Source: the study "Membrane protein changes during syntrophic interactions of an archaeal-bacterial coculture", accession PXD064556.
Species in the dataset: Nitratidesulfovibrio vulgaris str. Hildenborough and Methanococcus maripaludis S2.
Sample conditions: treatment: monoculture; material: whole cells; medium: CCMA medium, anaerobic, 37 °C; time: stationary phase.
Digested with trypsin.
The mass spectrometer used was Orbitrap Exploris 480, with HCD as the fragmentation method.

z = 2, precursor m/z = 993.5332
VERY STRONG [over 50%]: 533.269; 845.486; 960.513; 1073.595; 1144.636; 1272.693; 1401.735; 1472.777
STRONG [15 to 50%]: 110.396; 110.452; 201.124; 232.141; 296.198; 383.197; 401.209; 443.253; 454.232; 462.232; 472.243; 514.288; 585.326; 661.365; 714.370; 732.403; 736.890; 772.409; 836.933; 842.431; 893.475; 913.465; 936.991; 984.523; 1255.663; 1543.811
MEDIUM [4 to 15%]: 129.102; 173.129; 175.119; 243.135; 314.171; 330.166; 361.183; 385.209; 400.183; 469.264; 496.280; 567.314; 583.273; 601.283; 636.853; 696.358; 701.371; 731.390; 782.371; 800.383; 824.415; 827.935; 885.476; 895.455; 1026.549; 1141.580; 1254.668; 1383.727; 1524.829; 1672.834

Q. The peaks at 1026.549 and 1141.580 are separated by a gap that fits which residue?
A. That is a gap of 115.031, so it matches aspartate (D) (residue mass 115.027).

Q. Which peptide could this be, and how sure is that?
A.
#1 ISIEAAEQAIDLAKATEGR, firm, 99%

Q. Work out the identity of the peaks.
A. 173.129 is a_2, 175.119 is y_1, 201.124 is b_2, 232.141 is y_2, 243.135 is internal IE, 296.198 is b_3-H2O, 314.171 is internal IEA, 330.166 is internal SIE, 361.183 is y_3, 385.209 is internal IEAA, 400.183 is internal AAEQ, 443.253 is b_4, 462.232 is y_4, 472.243 is y_9-NH3 2+, 496.280 is b_5-H2O, 514.288 is b_5, 533.269 is y_5, 567.314 is b_6-H2O, 585.326 is b_6, 636.853 is y_12 2+, 661.365 is y_6, 696.358 is b_7-H2O, 701.371 is y_13 2+, 714.370 is b_7, 732.403 is y_7, 736.890 is y_14 2+, 772.409 is y_15 2+, 824.415 is b_8-H2O, 836.933 is y_16 2+, 842.431 is b_8, 845.486 is y_8, 893.475 is y_17 2+, 895.455 is b_9-H2O, 913.465 is b_9, 936.991 is y_18 2+, 960.513 is y_9, 984.523 is prec-H2O 2+, 1026.549 is b_10, 1073.595 is y_10, 1141.580 is b_11, 1144.636 is y_11, 1254.668 is b_12, 1255.663 is y_12-NH3, 1272.693 is y_12, 1383.727 is y_13-H2O, 1401.735 is y_13, 1472.777 is y_14, 1524.829 is b_15, 1543.811 is y_15

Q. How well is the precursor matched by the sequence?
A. With a calculated m/z of 993.5287, the error comes to +4.5 ppm.

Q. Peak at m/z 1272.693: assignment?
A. m/z 1272.693 = y_12; the last 12 residues (QAIDLAKATEGR), charge 1+.

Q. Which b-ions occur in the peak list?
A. b2, b4, b5, b6, b7, b8, b9, b10, b11, b12 and b15.

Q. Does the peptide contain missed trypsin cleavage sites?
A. 1; cleavage was missed after K14.